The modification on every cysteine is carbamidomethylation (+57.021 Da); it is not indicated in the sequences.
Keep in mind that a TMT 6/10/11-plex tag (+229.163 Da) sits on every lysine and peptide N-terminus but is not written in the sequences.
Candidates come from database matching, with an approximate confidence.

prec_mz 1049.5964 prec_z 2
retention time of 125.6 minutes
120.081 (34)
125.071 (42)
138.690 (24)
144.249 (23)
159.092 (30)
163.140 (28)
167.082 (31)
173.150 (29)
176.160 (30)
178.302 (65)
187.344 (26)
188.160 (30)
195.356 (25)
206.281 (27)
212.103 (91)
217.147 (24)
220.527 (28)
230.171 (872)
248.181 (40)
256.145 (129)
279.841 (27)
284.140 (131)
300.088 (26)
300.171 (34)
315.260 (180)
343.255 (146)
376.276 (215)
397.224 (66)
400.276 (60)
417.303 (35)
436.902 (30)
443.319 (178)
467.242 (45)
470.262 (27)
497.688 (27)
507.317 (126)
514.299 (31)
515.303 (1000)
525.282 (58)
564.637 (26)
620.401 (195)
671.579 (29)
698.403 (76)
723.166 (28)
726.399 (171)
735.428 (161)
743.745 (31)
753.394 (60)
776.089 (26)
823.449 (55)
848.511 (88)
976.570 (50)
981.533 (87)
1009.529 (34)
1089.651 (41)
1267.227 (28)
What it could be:
1) IGDPNPWLQIDLMK (prob. 0.99)
Elemental formula: C91[13C]8H158N20[15N]2O25S
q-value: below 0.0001
Source protein: Contactin-associated protein 1 (Cntnap1, O54991)
Location: 66-79
Protein's organism: Mus musculus
Annotated peaks: [(376.276, "y1"), (507.317, "y2"), (620.401, "y3"), (735.428, "y4"), (848.511, "y5"), (976.570, "y6"), (1089.651, "y7"), (343.255, "b1"), (400.276, "b2"), (515.303, "b3"), (726.399, "b5"), (823.449, "b6"), (1009.529, "b7"), (315.260, "a1"), (698.403, "a5"), (981.533, "a7"), (212.103, "internal PN"), (256.145, "internal PW-CO"), (284.140, "internal PW"), (300.171, "internal WL"), (397.224, "internal PWL"), (470.262, "internal LQID"), (525.282, "internal PWLQ"), (753.394, "internal PWLQID"), (159.092, "W immonium"), (230.171, "intact tag")]

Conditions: Organism(s): Mus musculus. Recorded for this sample: material: spinal cord, Triton X-100 insoluble fraction; extract: 0.5% Triton X-100 insoluble fraction. The enzyme used for digestion was trypsin. Spectra from Orbitrap Fusion Lumos.